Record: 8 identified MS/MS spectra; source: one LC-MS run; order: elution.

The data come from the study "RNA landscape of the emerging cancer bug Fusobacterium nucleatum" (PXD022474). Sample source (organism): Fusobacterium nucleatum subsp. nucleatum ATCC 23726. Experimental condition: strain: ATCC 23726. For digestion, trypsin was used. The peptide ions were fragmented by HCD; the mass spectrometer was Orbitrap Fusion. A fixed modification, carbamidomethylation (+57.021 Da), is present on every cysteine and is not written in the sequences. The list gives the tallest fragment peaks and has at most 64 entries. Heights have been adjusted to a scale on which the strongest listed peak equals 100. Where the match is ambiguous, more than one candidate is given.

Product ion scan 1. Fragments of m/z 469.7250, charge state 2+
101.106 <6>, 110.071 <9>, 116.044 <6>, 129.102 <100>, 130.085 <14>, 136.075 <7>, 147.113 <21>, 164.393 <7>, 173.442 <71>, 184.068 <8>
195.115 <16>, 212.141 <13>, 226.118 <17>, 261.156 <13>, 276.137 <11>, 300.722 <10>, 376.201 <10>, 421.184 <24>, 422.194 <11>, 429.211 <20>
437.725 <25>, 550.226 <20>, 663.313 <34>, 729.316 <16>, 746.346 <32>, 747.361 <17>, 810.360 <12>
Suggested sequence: KM(ox)IECNK
Assignment confidence: near certain, 99%
PTMs: oxidation on M2
Bond coverage: 5 of 6
Matched peaks:
| m/z | ion |
|---|---|
| 101.106 | a1 |
| 129.102 | y1-H2O |
| 130.085 | y1-NH3 |
| 147.113 | y1 |
| 212.141 | b2-CH4SO |
| 261.156 | y2 |
| 276.137 | b2 |
| 421.184 | y3 |
| 437.725 | prec-CH4SO^2+ |
| 550.226 | y4 |
| 663.313 | y5 |
| 746.346 | y6-CH4SO |

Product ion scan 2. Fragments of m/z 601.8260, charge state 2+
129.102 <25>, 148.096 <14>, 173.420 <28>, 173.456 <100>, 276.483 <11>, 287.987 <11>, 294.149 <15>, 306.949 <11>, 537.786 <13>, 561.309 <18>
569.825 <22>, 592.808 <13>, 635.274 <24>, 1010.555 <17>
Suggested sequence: KPIKTPEDM(ox)K
Assignment confidence: very likely, 90%
PTMs: oxidation on M9
Bond coverage: 3 of 9
Matched peaks:
| m/z | ion |
|---|---|
| 129.102 | y1-H2O |
| 294.149 | y2 |
| 537.786 | y9^2+ |
| 569.825 | prec-CH4SO^2+ |
| 635.274 | y5 |
| 1010.555 | y9-CH4SO |

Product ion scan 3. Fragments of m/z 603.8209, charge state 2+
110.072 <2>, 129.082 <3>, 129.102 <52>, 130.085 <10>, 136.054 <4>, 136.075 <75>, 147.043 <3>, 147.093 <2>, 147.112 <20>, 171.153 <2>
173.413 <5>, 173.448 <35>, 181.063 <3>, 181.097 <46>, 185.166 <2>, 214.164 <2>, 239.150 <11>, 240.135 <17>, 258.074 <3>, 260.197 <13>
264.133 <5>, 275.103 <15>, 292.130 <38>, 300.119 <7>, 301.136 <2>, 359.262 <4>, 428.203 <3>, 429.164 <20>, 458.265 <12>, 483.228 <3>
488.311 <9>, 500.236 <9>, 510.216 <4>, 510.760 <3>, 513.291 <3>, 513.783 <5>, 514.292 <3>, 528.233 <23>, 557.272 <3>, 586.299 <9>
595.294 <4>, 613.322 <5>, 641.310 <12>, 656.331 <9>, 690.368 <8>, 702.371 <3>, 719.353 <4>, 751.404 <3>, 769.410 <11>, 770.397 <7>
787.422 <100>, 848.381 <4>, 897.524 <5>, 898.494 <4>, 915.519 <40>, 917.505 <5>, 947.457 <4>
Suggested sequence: YQKPSDEVLK
Assignment confidence: near certain, 99%
PTMs: none
Bond coverage: 7 of 9
Matched peaks:
| m/z | ion |
|---|---|
| 129.102 | y1-H2O |
| 130.085 | y1-NH3 |
| 136.075 | immonium Y |
| 147.112 | y1 |
| 260.197 | y2 |
| 264.133 | a2 |
| 275.103 | b2-NH3 |
| 292.130 | b2 |
| 300.119 | internal PSD |
| 359.262 | y3 |
| 429.164 | internal PSDE |
| 458.265 | y8^2+ |
| 488.311 | y4 |
| 513.291 | y9-H2O^2+ |
| 513.783 | y9-NH3^2+ |
| 528.233 | internal PSDEV |
| 586.299 | b5-H2O |
| 690.368 | y6 |
| 769.410 | y7-H2O |
| 770.397 | y7-NH3 |
| 787.422 | y7 |
| 848.381 | b7 |
| 898.494 | y8-NH3 |
| 915.519 | y8 |
| 947.457 | b8 |

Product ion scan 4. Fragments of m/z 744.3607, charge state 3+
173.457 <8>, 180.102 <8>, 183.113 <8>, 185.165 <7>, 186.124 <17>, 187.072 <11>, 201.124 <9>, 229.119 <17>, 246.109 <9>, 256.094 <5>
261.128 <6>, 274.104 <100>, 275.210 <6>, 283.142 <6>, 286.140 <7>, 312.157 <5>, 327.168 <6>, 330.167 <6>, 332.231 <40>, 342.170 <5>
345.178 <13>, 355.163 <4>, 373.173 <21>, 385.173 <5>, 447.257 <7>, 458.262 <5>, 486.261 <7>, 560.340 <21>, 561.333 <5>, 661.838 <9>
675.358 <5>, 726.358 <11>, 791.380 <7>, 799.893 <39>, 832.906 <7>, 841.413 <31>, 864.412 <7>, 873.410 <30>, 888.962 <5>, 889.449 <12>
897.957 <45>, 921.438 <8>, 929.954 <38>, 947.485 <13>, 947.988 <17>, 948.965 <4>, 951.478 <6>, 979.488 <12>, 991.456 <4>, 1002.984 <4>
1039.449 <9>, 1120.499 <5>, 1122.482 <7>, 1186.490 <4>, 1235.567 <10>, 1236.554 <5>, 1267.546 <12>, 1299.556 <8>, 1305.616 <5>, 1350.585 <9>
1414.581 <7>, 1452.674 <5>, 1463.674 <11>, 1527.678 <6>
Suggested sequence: SGEVLM(ox)FENTRFEDLDGKK
Assignment confidence: near certain, 99%
PTMs: oxidation on M6
Bond coverage: 12 of 18
Matched peaks:
| m/z | ion |
|---|---|
| 186.124 | internal GK |
| 187.072 | internal GE |
| 201.124 | internal EV-CO |
| 229.119 | internal EV |
| 246.109 | a3 |
| 256.094 | b3-H2O |
| 261.128 | internal LM(ox) |
| 274.104 | b3 |
| 275.210 | y2 |
| 286.140 | internal GEV |
| 332.231 | y3 |
| 345.178 | a4 |
| 355.163 | b4-H2O |
| 373.173 | b4 |
| 447.257 | y4 |
| 458.262 | a5 |
| 486.261 | b5 |
| 560.340 | y5 |
| 661.838 | y11^2+ |
| 675.358 | y6 |
| 726.358 | y12^2+ |
| 791.380 | y13-NH3^2+ |
| 799.893 | y13^2+ |
| 841.413 | y14-CH4SO^2+ |
| 864.412 | y14-H2O^2+ |
| 873.410 | y14^2+ |
| 897.957 | y15-CH4SO^2+ |
| 921.438 | y15-NH3^2+ |
| 929.954 | y15^2+ |
| 947.485 | y16-CH4SO^2+ |
| 947.988 | y16-CH4SO^2+ isotope |
| 951.478 | y8 |
| 979.488 | y16^2+ |

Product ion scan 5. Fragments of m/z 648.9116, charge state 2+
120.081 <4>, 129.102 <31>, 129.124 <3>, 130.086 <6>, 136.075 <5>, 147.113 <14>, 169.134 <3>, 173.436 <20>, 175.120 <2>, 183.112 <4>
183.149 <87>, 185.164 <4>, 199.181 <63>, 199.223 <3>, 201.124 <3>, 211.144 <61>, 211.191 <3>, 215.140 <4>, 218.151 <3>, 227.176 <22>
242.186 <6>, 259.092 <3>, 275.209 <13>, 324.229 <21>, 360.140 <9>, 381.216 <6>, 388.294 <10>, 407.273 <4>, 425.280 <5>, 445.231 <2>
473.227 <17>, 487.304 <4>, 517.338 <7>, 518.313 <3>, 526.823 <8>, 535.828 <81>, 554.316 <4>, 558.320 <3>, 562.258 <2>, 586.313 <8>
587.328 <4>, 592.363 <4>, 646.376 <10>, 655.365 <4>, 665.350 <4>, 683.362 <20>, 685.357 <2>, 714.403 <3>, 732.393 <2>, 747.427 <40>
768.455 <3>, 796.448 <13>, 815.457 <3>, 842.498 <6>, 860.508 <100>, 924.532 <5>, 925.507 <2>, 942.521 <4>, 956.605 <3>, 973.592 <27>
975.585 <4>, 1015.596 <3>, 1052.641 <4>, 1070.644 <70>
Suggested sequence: ILPILTEEIKK
Assignment confidence: near certain, 99%
PTMs: none
Bond coverage: 10 of 10
Matched peaks:
| m/z | ion |
|---|---|
| 129.102 | y1-H2O |
| 130.086 | y1-NH3 |
| 147.113 | y1 |
| 183.149 | internal LP-CO |
| 199.181 | a2 |
| 211.144 | internal LP |
| 215.140 | internal LT |
| 227.176 | b2 |
| 242.186 | internal IK |
| 259.092 | internal EE |
| 275.209 | y2 |
| 324.229 | b3 |
| 360.140 | internal TEE |
| 388.294 | y3 |
| 425.280 | internal PILT |
| 473.227 | internal LTEE |
| 487.304 | y8^2+ |
| 517.338 | y4 |
| 526.823 | y9-H2O^2+ |
| 535.828 | y9^2+ |
| 554.316 | internal PILTE |
| 592.363 | y10^2+ |
| 646.376 | y5 |
| 683.362 | internal PILTEE |
| 747.427 | y6 |
| 842.498 | y7-H2O |
| 860.508 | y7 |
| 973.592 | y8 |
| 1052.641 | y9-H2O |
| 1070.644 | y9 |

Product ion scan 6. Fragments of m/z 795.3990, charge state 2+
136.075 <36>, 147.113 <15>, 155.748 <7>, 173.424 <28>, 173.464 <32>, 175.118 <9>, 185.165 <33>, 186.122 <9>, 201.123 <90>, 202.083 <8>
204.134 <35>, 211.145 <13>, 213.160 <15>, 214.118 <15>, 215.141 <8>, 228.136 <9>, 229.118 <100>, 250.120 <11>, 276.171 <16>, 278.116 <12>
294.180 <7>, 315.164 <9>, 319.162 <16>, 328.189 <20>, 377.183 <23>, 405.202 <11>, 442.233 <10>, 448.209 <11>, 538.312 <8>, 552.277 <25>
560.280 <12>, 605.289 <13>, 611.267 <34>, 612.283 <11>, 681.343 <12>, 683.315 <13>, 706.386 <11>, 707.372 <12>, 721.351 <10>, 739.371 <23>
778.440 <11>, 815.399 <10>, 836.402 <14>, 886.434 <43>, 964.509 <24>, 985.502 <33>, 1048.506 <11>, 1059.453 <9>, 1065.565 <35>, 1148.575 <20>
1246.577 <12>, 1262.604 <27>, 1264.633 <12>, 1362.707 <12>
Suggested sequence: DLVNYVFKYEDGK
Assignment confidence: near certain, 99%
PTMs: none
Bond coverage: 11 of 12
Matched peaks:
| m/z | ion |
|---|---|
| 136.075 | immonium Y |
| 147.113 | y1 |
| 185.165 | internal LV-CO |
| 201.123 | a2 |
| 204.134 | y2 |
| 213.160 | internal LV |
| 214.118 | internal VN |
| 229.118 | b2 |
| 250.120 | internal NY-CO |
| 276.171 | internal FK |
| 278.116 | internal NY |
| 319.162 | y3 |
| 328.189 | b3 |
| 377.183 | internal VNY |
| 442.233 | b4 |
| 448.209 | y4 |
| 605.289 | b5 |
| 611.267 | y5 |
| 681.343 | y11^2+ |
| 721.351 | y6-H2O |
| 739.371 | y6 |
| 886.434 | y7 |
| 985.502 | y8 |
| 1148.575 | y9 |
| 1262.604 | y10 |

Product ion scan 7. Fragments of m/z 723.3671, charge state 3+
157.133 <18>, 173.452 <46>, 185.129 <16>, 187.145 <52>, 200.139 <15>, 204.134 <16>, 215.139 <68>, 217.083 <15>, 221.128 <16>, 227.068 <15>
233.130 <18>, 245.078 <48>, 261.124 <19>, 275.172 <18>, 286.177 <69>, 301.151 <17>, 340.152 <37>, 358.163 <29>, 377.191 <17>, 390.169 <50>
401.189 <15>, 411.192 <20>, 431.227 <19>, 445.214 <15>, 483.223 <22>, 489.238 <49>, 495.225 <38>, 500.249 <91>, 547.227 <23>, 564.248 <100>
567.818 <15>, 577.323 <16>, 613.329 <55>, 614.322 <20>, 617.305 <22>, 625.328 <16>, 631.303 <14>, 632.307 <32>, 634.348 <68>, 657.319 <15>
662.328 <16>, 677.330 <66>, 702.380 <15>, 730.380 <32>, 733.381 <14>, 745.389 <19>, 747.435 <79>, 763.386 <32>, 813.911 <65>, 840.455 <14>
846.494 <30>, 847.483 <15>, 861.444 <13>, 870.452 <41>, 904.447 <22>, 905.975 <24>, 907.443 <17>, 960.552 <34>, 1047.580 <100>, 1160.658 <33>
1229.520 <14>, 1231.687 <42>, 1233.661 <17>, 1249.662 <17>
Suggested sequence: EDLALTFEDFAKREDLAGK
Assignment confidence: near certain, 99%
PTMs: none
Bond coverage: 9 of 18
Matched peaks:
| m/z | ion |
|---|---|
| 204.134 | y2 |
| 217.083 | a2 |
| 227.068 | b2-H2O |
| 245.078 | b2 |
| 275.172 | y3 |
| 286.177 | internal ALT |
| 340.152 | b3-H2O |
| 358.163 | b3 |
| 411.192 | b4-H2O |
| 567.818 | y10^2+ |
| 614.322 | y6-H2O |
| 625.328 | y11^2+ |
| 763.386 | y13^2+ |
| 813.911 | y14^2+ |
| 861.444 | y15-H2O^2+ |
| 870.452 | y15^2+ |
| 905.975 | y16^2+ |
| 1249.662 | y11 |

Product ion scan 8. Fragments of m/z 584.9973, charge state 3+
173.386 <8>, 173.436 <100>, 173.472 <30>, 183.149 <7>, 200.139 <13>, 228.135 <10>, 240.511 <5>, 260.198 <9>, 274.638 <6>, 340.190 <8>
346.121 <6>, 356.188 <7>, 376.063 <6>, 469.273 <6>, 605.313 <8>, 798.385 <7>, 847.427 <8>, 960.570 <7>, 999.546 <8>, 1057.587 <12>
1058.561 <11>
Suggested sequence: NLGALNLPLEITEDIK
Assignment confidence: very likely, 90%
PTMs: none
Bond coverage: 7 of 15
Matched peaks:
| m/z | ion |
|---|---|
| 200.139 | a2 |
| 228.135 | b2 |
| 260.198 | y2 |
| 356.188 | b4 |
| 469.273 | b5 |
| 605.313 | y5 |
| 847.427 | y7 |
| 1057.587 | y9 |